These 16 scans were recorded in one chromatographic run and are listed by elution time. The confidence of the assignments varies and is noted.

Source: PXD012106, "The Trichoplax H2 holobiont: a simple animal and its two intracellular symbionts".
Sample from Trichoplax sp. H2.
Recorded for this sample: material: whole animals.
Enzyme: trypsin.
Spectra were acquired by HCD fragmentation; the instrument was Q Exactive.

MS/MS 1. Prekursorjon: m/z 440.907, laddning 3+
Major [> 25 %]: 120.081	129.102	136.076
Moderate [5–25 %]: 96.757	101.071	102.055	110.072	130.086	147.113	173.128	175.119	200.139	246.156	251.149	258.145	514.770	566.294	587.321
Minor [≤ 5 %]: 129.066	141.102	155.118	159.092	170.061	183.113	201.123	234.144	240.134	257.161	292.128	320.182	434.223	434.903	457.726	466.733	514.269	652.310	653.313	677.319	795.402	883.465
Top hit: FKLHTQGAYQK
Estimated confidence: 99%
From protein: Endophilin-A (TRIADDRAFT_22026, B3RRQ8)
Observed mass: 1319.699 Da
Residues whose order the peaks leave open: K2-L3, T5-Q6, G7-Q10
Fragment ions: 101.071 imm. Q; 110.072 imm. H; 120.081 imm. F; 129.066 internal GA; 129.102 y1-H2O; 130.086 y1-NH3; 136.076 imm. Y; 147.113 y1; 251.149 internal LH; 257.161 y2-H2O; 258.145 y2-NH3; 292.128 internal YQ; 434.903 parent-H2O(3+); 457.726 y8-H2O(2+); 466.733 y8(2+); 514.269 y9-H2O(2+); 514.770 b9-H2O(2+); 566.294 y5; 587.321 y10(2+); 677.319 y6-NH3; 795.402 y7

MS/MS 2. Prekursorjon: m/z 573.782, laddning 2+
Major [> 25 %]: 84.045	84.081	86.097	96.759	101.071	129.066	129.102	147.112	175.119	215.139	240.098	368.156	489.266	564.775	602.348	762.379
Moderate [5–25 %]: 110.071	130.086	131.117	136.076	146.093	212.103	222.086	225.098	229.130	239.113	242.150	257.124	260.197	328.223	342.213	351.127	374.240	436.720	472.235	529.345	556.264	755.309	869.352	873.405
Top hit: QQQC[Carbamidomethyl]IDNIK
Estimated confidence: 99%
From protein: GMP synthase (glutamine-hydrolyzing) (TRIADDRAFT_26341, B3S031)
Observed mass: 1145.549 Da
Residues whose order the peaks leave open: none
Fragment ions: 84.045 imm. Q-NH3; 84.081 imm. K-NH3; 86.097 imm. L/I; 101.071 a1; 129.102 y1-H2O; 130.086 y1-NH3; 147.112 y1; 229.130 a2; 239.113 b2-H2O; 240.098 b2-NH3; 257.124 b2; 260.197 y2; 368.156 b3-NH3; 374.240 y3; 436.720 y7-H2O(2+); 472.235 y4-NH3; 489.266 y4; 564.775 parent-H2O(2+); 602.348 y5; 755.309 b6-H2O; 762.379 y6; 869.352 b7-H2O; 873.405 y7-NH3

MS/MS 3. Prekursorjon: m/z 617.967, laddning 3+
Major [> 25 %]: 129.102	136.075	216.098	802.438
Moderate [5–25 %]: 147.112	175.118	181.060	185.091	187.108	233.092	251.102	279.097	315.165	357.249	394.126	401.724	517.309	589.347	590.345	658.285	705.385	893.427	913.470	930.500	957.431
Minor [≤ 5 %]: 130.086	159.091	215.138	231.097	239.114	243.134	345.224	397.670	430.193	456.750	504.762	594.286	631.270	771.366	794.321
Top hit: SQVDSNYQQPSTTAGIR
Estimated confidence: 99%
From protein: Uncharacterized protein (TRIADDRAFT_58711, B3S3G3)
Observed mass: 1850.879 Da
Residues whose order the peaks leave open: S1-Q2, S5-N6, S11-T12, T13-A14, G15-I16
Fragment ions: 136.075 imm. Y; 175.118 y1; 185.091 internal PS; 216.098 b2; 315.165 b3; 345.224 y3; 401.724 y8(2+); 430.193 b4; 456.750 y9-H2O(2+); 517.309 y5; 631.270 b6; 705.385 y7; 794.321 b7; 802.438 y8; 913.470 y9-NH3; 930.500 y9

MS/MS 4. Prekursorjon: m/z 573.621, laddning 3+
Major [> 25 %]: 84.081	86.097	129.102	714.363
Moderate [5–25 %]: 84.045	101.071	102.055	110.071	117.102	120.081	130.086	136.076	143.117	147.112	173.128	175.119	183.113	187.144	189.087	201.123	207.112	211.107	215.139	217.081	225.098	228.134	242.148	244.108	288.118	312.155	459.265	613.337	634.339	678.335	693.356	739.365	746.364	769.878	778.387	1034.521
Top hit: VQSDM[Oxidation]DRDALINVAR
Estimated confidence: 60%
Observed mass: 1717.841 Da
Fragment ions: 84.045 imm. Q-NH3; 86.097 imm. L/I; 101.071 imm. Q; 175.119 y1; 211.107 b2-NH3; 228.134 b2; 459.265 y4; 714.363 y13-CH4SO(2+); 746.364 y13(2+)

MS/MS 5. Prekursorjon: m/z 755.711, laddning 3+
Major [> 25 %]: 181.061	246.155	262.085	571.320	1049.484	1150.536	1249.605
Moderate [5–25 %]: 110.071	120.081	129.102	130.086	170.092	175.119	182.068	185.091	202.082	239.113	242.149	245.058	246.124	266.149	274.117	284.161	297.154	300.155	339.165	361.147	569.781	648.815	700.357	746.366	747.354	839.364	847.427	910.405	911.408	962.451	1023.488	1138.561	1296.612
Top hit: SNQQVIDALGTPITAHGDQSGR
Estimated confidence: 60%
Observed mass: 2264.111 Da
Fragment ions: 110.071 imm. H; 175.119 y1; 202.082 b2; 242.149 internal ALG; 300.155 internal IDA; 569.781 y11(2+); 648.815 y13(2+); 910.405 y9-H2O; 911.408 y9-NH3; 1023.488 y10-H2O; 1138.561 y11; 1296.612 y13
Further peaks fit a co-eluting peptide: NM[Oxidation]VTSDFEPLDAR [z=2] - 246.155 y2; 262.085 b2; 571.320 y5; 700.357 y6; 847.427 y7; 962.451 y8; 1049.484 y9; 1150.536 y10; 1249.605 y11

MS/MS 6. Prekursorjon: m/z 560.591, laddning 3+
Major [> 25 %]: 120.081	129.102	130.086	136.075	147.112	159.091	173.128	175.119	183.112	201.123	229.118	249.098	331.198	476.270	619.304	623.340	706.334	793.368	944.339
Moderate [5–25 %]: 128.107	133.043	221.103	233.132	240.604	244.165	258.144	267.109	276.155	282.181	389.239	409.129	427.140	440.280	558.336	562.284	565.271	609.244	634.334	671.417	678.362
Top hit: EHC[Carbamidomethyl]VTSDDLFSLEK
Estimated confidence: 99%
From protein: thioredoxin-disulfide reductase (NADPH) (TRIADDRAFT_19325, B3RJ06)
Observed mass: 1678.751 Da
Residues whose order the peaks leave open: E1-H2, V4-D8
Fragment ions: 120.081 imm. F; 129.102 y1-H2O; 130.086 y1-NH3; 133.043 imm. C(cam); 147.112 y1; 249.098 b2-H2O; 258.144 y2-H2O; 267.109 b2; 276.155 y2; 389.239 y3; 409.129 b3-H2O; 427.140 b3; 476.270 y4; 609.244 b5-H2O; 623.340 y5; 944.339 b8
Further peaks fit a co-eluting peptide: VTVAGWGTLSSGGSSPSK [z=3] - 201.123 b2; 331.198 y3; 562.284 y6; 619.304 y7; 706.334 y8; 793.368 y9

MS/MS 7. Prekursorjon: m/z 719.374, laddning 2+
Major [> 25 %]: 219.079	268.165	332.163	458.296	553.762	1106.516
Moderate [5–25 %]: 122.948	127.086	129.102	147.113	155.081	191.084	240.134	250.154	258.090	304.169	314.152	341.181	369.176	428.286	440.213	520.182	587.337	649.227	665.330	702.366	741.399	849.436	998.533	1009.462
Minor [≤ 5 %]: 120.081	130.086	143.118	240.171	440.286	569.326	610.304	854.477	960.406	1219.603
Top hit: [Gln->pyro-Glu]-QSGIAGSLPNNIQR
Estimated confidence: 90%
From protein: AIMP2 thioredoxin-like domain-containing protein (TRIADDRAFT_62144, B3SCY8)
Observed mass: 1436.733 Da
Residues whose order the peaks leave open: Q1-I4, G6-S7, P9-R14
Fragment ions: 341.181 a4; 369.176 b4; 440.213 b5; 741.399 y6; 854.477 y7; 998.533 y9
Further peaks fit a co-eluting peptide: M[Oxidation]ALPC[Carbamidomethyl]FDEPTLK [z=2] - 147.113 y1; 219.079 b2; 332.163 b3; 458.296 y4; 587.337 y5; 702.366 y6; 849.436 y7; 1009.462 y8; 1106.516 y9; 1219.603 y10

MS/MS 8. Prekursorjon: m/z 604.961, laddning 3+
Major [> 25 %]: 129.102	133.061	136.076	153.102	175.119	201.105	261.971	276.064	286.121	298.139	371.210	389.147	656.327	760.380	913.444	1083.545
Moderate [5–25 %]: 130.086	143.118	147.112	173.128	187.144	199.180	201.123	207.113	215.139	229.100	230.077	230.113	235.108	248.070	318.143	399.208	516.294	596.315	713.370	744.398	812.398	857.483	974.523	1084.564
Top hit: DC[Carbamidomethyl]LIPMGITSENVAHR
Estimated confidence: 99%
From protein: Uncharacterized protein (TRIADDRAFT_37427, B3RT97)
Observed mass: 1811.861 Da
Residues whose order the peaks leave open: D1-C2, P5-M6, G7-I8, S10-E11, N12-H15
Fragment ions: 175.119 y1; 248.070 a2; 276.064 b2; 286.121 internal PMG; 389.147 b3; 399.208 internal IPMG; 596.315 y5; 656.327 y12(2+); 812.398 y7; 913.444 y8; 1083.545 y10

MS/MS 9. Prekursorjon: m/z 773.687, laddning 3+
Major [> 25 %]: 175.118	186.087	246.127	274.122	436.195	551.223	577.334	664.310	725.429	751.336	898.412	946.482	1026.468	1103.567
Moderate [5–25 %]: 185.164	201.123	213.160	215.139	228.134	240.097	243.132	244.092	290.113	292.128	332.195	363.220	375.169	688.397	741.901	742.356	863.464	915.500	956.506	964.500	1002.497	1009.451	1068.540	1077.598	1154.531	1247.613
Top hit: C[Carbamidomethyl]LTQSGIAGNYQQFSLDTC[Carbamidomethyl]R
Estimated confidence: 99%
From protein: EF-hand domain-containing protein (TRIADDRAFT_22435, B3RQS3)
Observed mass: 2318.039 Da
Residues whose order the peaks leave open: C1-L2, Q4-Y11, T18-C19
Fragment ions: 175.118 y1; 201.123 internal SL; 215.139 internal LT; 246.127 a2; 274.122 b2; 292.128 internal YQ; 375.169 b3; 436.195 y3; 551.223 y4; 664.310 y5; 742.356 b7-H2O; 751.336 y6; 898.412 y7; 1009.451 y8-NH3; 1026.468 y8; 1154.531 y9

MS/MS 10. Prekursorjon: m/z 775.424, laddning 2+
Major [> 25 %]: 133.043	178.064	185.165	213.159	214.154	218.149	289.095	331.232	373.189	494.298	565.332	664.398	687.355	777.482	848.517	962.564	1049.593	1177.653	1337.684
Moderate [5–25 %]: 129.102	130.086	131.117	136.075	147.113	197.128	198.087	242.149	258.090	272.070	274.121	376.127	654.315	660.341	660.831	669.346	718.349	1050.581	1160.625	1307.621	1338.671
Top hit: VLC[Carbamidomethyl]QSNAIVAYLAK
Estimated confidence: 99%
From protein: Uncharacterized protein (TRIADDRAFT_63110, B3RW74)
Observed mass: 1548.833 Da
Residues whose order the peaks leave open: V1-L2
Fragment ions: 129.102 y1-H2O; 130.086 y1-NH3; 133.043 imm. C(cam); 136.075 imm. Y; 147.113 y1; 185.165 a2; 213.159 b2; 218.149 y2; 274.121 internal LC[Carbamidomethyl]; 289.095 internal C[Carbamidomethyl]Q; 331.232 y3; 373.189 b3; 376.127 internal C[Carbamidomethyl]QS; 494.298 y4; 565.332 y5; 660.341 y12-H2O(2+); 660.831 y12-NH3(2+); 664.398 y6; 669.346 y12(2+); 777.482 y7; 848.517 y8; 962.564 y9; 1049.593 y10; 1160.625 y11-NH3; 1177.653 y11; 1337.684 y12

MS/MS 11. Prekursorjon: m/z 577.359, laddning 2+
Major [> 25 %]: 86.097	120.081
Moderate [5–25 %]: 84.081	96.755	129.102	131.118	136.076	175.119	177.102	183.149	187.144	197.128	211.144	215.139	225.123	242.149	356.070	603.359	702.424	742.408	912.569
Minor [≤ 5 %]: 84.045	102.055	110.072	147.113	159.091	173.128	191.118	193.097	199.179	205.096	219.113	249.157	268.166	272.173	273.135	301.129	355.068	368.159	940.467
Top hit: LQPIVFALPR
Estimated confidence: 99%
Observed mass: 1152.703 Da
Residues whose order the peaks leave open: L1-Q2, P3-I4, F6-L8
Fragment ions: 84.045 imm. Q-NH3; 86.097 imm. L/I; 120.081 imm. F; 175.119 y1; 183.149 internal PI-CO; 191.118 internal FA-CO; 211.144 internal PI; 219.113 internal FA; 225.123 b2-NH3; 242.149 b2; 272.173 y2; 603.359 y5; 702.424 y6; 912.569 y8

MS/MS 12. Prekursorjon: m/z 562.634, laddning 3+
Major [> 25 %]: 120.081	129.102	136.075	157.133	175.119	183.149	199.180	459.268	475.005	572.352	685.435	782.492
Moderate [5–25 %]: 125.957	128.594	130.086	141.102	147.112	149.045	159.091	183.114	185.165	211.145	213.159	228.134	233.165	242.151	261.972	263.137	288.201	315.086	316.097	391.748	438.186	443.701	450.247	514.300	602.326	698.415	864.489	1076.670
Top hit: AIGM[Oxidation]DLDATPILGNIR
Estimated confidence: 90%
From protein: Peroxiredoxin-5 (TRIADDRAFT_49711, B3RLY4)
Observed mass: 1684.880 Da
Residues whose order the peaks leave open: A1-G3, M4-T9, G13-N14
Fragment ions: 157.133 a2; 175.119 y1; 183.149 internal PI-CO; 211.145 internal PI; 228.134 internal NI; 242.151 b3; 288.201 y2; 391.748 y7(2+); 459.268 y4; 572.352 y5; 685.435 y6; 782.492 y7

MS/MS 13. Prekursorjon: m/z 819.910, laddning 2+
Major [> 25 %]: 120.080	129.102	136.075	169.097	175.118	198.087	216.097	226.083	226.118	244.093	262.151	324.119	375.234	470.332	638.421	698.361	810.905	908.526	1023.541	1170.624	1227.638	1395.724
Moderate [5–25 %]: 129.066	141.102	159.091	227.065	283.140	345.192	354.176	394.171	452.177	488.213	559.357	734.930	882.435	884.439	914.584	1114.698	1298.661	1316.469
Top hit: QDPAGFDTTFALISR
Estimated confidence: 99%
From protein: Maltase (TRIADDRAFT_26932, B3RZE9)
Observed mass: 1637.805 Da
Residues whose order the peaks leave open: Q1-D2, T8-F10, A11-L12
Fragment ions: 120.080 imm. F; 129.066 internal AG; 141.102 internal PA-CO; 169.097 internal PA; 175.118 y1; 216.097 a2; 226.083 b2-H2O; 226.118 internal PAG; 227.065 b2-NH3; 244.093 b2; 262.151 y2; 324.119 b3-NH3; 375.234 y3; 394.171 b4-H2O; 452.177 b5-NH3; 488.213 internal PAGFD; 559.357 y5; 698.361 y13(2+); 810.905 parent-H2O(2+); 908.526 y8; 1023.541 y9; 1170.624 y10; 1227.638 y11; 1298.661 y12; 1395.724 y13

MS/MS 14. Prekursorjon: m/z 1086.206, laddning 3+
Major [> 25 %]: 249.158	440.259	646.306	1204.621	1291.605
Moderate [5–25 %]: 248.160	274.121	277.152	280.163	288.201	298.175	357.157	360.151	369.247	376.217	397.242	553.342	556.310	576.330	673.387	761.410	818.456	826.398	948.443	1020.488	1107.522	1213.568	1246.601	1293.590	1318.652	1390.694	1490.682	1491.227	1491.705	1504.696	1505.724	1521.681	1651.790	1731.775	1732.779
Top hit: YLPSLVSGDKLAAFC[Carbamidomethyl]LTEPSSGSDANSIQTK
Estimated confidence: 90%
From protein: Very long-chain specific acyl-CoA dehydrogenase, mitochondrial (TRIADDRAFT_20833, B3RN56)
Observed mass: 3255.596 Da
Residues whose order the peaks leave open: Y1-L2, P3-V6, S7-L16, T17-E18, P19-S20, G22-D24, A25-N26, S27-I28, T30-K31
Fragment ions: 248.160 y2; 249.158 a2; 274.121 internal C[Carbamidomethyl]L; 277.152 b2; 280.163 internal LPS-H2O; 298.175 internal LPS; 376.217 y3; 397.242 internal PSLV; 556.310 b5-H2O; 576.330 y5; 646.306 y13(2+); 673.387 b6; 761.410 y7; 1020.488 y10; 1107.522 y11; 1291.605 y13; 1521.681 y15

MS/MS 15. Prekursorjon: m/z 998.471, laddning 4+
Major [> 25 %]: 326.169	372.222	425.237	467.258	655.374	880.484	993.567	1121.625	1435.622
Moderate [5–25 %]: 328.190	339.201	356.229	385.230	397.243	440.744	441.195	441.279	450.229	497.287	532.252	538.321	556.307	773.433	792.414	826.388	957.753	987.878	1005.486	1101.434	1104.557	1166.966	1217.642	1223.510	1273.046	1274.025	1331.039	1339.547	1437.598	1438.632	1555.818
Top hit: KAQIDVPQLQPLDVLMNIEC[Carbamidomethyl]C[Carbamidomethyl]SVC[Carbamidomethyl]HTDFFC[Carbamidomethyl]PAGK
Estimated confidence: 90%
From protein: Enoyl reductase (ER) domain-containing protein (TRIADDRAFT_60455, B3S894)
Observed mass: 3989.855 Da
Residues whose order the peaks leave open: K1-I4, P7-Q8, P11-D13, N17-I18, E19-V23, C24-D27, P31-K34
Fragment ions: 326.169 internal PLD; 328.190 b6(2+); 339.201 internal PQL; 372.222 y4; 425.237 internal IDVP; 440.744 b8(2+); 441.279 b4; 467.258 internal PQLQ; 497.287 b9(2+); 532.252 y5; 538.321 internal PLDVL; 556.307 b5; 655.374 b6; 773.433 b14(2+); 826.388 y7; 880.484 b8; 987.878 y16(2+); 993.567 b9; 1101.434 y18(2+); 1121.625 b10; 1166.966 y19(2+); 1223.510 y20(2+); 1273.046 y21(2+); 1339.547 y11; 1435.622 y24(2+)

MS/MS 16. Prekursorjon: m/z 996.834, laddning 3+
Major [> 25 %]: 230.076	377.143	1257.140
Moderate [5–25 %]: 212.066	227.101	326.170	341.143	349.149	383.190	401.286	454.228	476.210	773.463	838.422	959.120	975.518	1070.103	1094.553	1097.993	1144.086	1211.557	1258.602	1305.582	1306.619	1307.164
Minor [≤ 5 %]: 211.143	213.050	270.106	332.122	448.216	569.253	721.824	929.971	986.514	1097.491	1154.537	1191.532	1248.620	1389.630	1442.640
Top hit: DNFVPEVSELAQEVIEVDSDTRDLLR
Estimated confidence: 90%
From protein: Small ribosomal subunit protein eS17 (TRIADDRAFT_37356, B3RRT8)
Observed mass: 2987.480 Da
Residues whose order the peaks leave open: D1-N2, P5-E6, S8-E9, A11-D18, S19-D20, T21-D23, L24-R26
Fragment ions: 212.066 b2-H2O; 213.050 b2-NH3; 227.101 internal PE; 230.076 b2; 326.170 internal VPE; 349.149 a3; 377.143 b3; 401.286 y3; 448.216 a4; 476.210 b4; 773.463 y6; 929.971 y16(2+); 975.518 y8; 986.514 y17(2+); 1094.553 y19(2+); 1144.086 y20(2+); 1248.620 y22-NH3(2+); 1257.140 y22(2+)